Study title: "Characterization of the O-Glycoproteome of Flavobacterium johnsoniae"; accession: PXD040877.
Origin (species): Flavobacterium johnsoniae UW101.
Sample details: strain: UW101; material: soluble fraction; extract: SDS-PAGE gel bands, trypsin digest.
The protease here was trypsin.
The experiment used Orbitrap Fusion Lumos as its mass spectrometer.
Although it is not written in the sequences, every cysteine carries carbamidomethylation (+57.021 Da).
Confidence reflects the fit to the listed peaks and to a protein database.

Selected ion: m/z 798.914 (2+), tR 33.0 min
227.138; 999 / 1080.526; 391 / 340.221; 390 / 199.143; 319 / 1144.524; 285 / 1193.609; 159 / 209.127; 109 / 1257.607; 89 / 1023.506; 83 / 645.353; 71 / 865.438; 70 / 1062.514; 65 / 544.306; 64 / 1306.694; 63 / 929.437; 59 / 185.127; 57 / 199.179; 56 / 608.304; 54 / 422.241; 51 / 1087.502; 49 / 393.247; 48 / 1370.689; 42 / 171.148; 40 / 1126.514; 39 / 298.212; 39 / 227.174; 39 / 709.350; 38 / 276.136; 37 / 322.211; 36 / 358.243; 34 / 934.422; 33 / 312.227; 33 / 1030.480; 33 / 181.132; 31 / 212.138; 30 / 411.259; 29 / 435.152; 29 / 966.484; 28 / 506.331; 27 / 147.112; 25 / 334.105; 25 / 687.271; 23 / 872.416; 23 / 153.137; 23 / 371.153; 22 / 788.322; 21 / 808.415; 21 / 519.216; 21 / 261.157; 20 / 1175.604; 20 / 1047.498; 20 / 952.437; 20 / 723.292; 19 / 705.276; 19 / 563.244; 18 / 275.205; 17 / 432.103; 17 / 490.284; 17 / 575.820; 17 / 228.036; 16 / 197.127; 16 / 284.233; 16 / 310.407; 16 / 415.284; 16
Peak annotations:
147.112	y1 +K
275.205	y2 +K
422.241	y3 +M(+15.99)
608.304	y5 +GE
709.350	y6 +T
872.416	y7 +Y
929.437	y8 +G
1030.480	y9 +T
1087.502	y10 +G
1144.524	y11 +G
1257.607	y12 +I
1370.689	y13 +L
227.138	b2 +(+42.01)-IA
340.221	b3 +L
358.243	y3-CH4SO
544.306	y5-CH4SO
645.353	y6-CH4SO
808.415	y7-CH4SO
865.438	y8-CH4SO
966.484	y9-CH4SO
1023.506	y10-CH4SO
1080.526	y11-CH4SO
1126.514	y11-H2O
1193.609	y12-CH4SO
1306.694	y13-CH4SO
209.127	b2-H2O
322.211	b3-H2O
199.143	a2
312.227	a3
185.127	AL internal
199.179	LI-CO internal
227.174	LI internal
276.136	M(+15.99)K internal
298.212	ALI internal
334.105	GEM(+15.99) internal
435.152	TGEM(+15.99) internal
Candidates, best first:
1. (+42.01)-IALIGGTGYTGEM(+15.99)KK (strong)
Mods: acetylation on the N-terminus and oxidation on M13
Explained intensity: 85%
Protein match: Phosphoenolpyruvate carboxykinase (ATP) (pckA, A5FK68)
Location: 187-201
Precursor neutral mass: 1595.813 Da
Order taken from the database: I1-A2, G11-E12